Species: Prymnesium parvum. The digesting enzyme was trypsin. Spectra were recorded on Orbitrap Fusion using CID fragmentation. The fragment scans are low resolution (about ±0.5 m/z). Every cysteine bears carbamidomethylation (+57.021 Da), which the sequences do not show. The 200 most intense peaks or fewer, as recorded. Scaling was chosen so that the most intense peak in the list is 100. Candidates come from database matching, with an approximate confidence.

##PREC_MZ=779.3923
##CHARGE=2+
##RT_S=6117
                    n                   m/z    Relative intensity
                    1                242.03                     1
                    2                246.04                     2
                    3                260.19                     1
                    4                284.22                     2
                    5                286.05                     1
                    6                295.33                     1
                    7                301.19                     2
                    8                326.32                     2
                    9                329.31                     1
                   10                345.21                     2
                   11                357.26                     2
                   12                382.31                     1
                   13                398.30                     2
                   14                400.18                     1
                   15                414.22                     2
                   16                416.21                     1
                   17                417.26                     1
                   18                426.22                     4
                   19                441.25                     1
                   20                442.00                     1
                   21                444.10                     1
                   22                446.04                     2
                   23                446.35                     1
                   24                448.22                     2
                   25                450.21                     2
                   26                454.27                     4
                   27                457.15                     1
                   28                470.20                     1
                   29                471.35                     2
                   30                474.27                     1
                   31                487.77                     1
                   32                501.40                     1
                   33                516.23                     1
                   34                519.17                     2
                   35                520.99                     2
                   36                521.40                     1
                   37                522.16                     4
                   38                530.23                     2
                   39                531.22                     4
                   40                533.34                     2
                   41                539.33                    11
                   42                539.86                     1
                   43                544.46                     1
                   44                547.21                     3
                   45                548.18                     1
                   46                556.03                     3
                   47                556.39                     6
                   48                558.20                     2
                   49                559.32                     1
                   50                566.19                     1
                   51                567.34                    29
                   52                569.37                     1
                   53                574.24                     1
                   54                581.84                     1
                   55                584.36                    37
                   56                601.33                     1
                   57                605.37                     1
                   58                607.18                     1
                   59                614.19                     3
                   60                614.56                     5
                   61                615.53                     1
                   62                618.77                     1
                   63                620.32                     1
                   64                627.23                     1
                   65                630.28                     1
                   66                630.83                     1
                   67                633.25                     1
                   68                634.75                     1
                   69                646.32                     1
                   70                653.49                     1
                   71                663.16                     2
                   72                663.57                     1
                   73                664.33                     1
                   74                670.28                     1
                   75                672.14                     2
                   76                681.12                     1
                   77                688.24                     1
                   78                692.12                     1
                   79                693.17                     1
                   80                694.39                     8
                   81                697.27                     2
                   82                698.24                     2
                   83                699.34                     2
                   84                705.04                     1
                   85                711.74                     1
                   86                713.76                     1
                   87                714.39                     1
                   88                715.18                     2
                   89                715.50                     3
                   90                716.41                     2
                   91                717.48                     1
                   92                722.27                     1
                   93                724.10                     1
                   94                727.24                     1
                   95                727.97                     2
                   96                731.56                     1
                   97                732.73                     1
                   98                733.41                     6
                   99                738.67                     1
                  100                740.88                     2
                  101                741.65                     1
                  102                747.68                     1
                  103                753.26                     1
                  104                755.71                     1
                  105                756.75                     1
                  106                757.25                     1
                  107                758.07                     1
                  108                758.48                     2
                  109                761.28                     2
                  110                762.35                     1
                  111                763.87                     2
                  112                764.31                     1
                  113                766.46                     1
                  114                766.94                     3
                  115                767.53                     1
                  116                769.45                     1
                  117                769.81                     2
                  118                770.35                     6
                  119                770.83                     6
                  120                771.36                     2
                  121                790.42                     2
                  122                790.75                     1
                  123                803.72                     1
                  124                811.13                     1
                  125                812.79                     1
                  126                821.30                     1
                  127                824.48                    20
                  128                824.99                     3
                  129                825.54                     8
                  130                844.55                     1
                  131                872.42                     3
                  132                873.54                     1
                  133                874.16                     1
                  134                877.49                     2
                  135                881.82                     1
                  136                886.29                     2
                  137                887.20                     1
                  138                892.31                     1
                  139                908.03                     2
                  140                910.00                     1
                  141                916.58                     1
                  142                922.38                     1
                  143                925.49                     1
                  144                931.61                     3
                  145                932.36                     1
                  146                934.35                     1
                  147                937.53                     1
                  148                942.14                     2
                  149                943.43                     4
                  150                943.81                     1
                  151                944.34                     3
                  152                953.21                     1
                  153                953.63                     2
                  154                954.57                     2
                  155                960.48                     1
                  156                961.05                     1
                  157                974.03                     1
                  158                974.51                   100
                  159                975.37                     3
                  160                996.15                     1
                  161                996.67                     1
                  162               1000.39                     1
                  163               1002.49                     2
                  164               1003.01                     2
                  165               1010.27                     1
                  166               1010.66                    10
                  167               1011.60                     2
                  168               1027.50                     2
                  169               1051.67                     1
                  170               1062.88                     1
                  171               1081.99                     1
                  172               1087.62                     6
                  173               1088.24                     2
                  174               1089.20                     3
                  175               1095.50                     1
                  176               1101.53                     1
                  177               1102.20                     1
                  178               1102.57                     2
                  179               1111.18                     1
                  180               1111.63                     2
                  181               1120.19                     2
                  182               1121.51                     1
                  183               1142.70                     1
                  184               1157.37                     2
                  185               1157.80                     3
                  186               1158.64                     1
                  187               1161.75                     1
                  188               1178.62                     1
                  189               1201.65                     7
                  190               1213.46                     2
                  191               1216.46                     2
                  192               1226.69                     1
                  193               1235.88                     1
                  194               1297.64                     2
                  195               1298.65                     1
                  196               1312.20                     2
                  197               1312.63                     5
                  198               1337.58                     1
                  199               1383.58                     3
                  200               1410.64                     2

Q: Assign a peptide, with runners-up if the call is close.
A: GLWNLPSCVDAVAR (prob. 99%)

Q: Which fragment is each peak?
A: 531.22 y(5); 790.42 y(7); 877.49 y(8); 974.51 y(9); 1087.62 y(10); 1201.65 y(11); 694.39 y(12)^2+; 471.35 b(4); 584.36 b(5); 1027.50 b(9); 1312.63 b(12); 1383.58 b(13); 454.27 b(4)-NH3; 567.34 b(5)-NH3; 1010.66 b(9)-NH3; 556.39 a(5); 975.37 y(9) isotope; 1011.60 b(9)-NH3 isotope

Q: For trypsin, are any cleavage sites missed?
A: No site was missed.

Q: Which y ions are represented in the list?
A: y5, y7, y8, y9, y10, y11 and y12.

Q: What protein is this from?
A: GS catalytic domain-containing protein (AB1Y20_008876, A0AB34ISR6), residues 564 to 577.

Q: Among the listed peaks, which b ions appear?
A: b4, b5, b9, b12 and b13.